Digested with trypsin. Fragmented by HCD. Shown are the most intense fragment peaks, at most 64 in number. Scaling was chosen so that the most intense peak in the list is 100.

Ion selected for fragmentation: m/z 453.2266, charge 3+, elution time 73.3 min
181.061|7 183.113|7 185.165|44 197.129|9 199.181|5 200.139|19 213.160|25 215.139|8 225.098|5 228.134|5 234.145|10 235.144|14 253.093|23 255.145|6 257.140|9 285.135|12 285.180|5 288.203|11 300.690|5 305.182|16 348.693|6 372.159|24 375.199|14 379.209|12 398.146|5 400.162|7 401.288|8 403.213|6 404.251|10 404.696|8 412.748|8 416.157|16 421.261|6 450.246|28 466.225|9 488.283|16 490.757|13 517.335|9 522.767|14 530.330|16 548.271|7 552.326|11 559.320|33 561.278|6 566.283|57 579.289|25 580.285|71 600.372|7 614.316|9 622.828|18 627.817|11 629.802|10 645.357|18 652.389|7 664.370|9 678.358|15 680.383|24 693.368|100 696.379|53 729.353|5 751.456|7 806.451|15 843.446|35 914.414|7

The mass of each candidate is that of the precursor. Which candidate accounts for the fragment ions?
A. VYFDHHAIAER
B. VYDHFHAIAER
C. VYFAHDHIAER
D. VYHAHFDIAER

Selected: B, VYDHFHAIAER. Compare the matched b and y ions: 7 for A, 9 for B, 4 for C and 4 for D.

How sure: confident
Ion assignments: {"696.379": "y(6)", "843.446": "y(7)", "559.320": "y(5)", "416.157": "int(YDH)", "488.283": "y(4)", "375.199": "y(3)", "235.144": "a(2)", "490.757": "y(8)^2", "629.802": "y(10)^2", "548.271": "y(9)^2", "400.162": "int(DHF)", "348.693": "y(6)^2"}
Probable second peptide in the scan: EIM[Oxidation]LVGTK, 2+, precursor 453.75. Ions: y(3) 305.182, y(4) 404.251, y(5) 517.335, y(6) 664.370